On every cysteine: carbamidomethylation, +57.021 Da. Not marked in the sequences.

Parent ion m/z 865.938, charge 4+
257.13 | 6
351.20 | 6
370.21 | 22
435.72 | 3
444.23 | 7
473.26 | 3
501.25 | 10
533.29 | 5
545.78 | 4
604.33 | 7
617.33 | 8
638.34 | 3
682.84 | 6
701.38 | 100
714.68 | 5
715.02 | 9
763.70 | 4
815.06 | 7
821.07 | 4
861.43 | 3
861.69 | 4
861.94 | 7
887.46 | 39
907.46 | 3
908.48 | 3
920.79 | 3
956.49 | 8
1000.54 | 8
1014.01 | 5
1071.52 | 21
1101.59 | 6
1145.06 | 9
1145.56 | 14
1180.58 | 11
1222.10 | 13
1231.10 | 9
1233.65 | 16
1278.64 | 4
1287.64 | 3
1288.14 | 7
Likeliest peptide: no peptide assigned
Measured neutral mass: 3459.723 Da

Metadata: Species: Flavobacterium sp. F52. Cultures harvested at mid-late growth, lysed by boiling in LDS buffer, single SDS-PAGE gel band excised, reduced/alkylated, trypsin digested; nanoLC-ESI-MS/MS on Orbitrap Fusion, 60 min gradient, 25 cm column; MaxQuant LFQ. The sample: strain: DSM2064 (UW101); material: whole cells; medium: minimal A medium with xyloglucan. The peptides come from proteins digested with trypsin. Note that the instrument was Orbitrap Fusion.